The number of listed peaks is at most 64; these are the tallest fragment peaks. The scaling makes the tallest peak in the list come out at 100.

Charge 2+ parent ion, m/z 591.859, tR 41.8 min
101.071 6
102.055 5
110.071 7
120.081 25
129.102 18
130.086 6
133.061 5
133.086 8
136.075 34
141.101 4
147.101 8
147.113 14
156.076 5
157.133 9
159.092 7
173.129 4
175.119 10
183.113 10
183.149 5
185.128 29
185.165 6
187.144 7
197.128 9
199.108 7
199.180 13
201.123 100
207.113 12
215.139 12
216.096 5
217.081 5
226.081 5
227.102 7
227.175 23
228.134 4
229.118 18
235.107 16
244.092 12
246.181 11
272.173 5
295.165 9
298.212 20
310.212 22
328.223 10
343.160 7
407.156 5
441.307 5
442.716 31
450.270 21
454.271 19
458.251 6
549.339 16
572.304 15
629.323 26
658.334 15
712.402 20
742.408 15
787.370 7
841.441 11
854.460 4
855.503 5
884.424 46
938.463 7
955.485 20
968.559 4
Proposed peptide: LTLLLGPPSSGK
How sure: near certain, 99%
Competing matches: none
Molecular formula: C54H95N13O16
Calculated mass: 1181.7020 Da
Bond coverage: 6 of 11
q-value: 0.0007
Precursor neutral mass: 1181.703 Da
What each peak is: 129.102: y(1)-H2O | 130.086: y(1)-NH3 | 147.113: y(1) | 187.144: a(2) | 197.128: b(2)-H2O | 215.139: b(2) | 310.212: b(3)-H2O | 328.223: b(3) | 441.307: b(4) | 572.304: y(6) | 629.323: y(7) | 742.408: y(8)
Likely also present: DLNEYVGFVK (2+), giving 229.118: b(2) | 246.181: y(2) | 343.160: b(3) | 450.270: y(4) | 549.339: y(5) | 712.402: y(6) | 841.441: y(7) | 955.485: y(8)

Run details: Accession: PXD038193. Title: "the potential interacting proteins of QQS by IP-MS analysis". The origin of the sample is Arabidopsis thaliana. Experimental condition: material: anthers; time: flower stage 12-15; genotype: QQS overexpression (35S:QQS-GFP); extract: anti-GFP immunoprecipitation. The proteins underwent trypsin digestion. MS2 spectra: HCD, acquired on LTQ.